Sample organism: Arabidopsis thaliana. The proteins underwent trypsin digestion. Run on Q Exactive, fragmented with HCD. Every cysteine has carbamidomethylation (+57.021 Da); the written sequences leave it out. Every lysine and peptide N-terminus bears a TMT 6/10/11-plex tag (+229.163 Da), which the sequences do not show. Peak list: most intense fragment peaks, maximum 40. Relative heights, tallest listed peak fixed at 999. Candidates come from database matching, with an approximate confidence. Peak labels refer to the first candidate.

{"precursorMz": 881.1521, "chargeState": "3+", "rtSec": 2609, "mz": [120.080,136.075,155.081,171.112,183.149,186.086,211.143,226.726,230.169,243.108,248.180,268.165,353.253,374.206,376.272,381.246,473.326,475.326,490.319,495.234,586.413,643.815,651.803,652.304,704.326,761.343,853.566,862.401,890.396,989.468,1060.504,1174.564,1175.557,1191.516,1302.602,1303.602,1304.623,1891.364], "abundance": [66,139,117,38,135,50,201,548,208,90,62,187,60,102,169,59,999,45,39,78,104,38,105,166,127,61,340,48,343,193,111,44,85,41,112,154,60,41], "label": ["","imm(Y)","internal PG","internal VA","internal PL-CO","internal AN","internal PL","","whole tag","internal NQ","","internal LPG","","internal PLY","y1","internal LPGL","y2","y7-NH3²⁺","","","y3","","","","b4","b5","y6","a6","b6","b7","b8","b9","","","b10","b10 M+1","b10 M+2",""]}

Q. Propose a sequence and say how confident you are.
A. EESEGEVANQPLYLPGLIPK
Assignment confidence: 99%
Next best: none in contention

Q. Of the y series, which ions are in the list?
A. y1, y2, y3 and y6.

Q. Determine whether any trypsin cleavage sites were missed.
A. No missed sites.

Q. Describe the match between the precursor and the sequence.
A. m/z calculated: 881.1545. Resulting error: -2.7 ppm.

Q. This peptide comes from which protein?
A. Phytyl ester synthase 1, chloroplastic (PES1, Q9ZVN2), residues 606 to 625.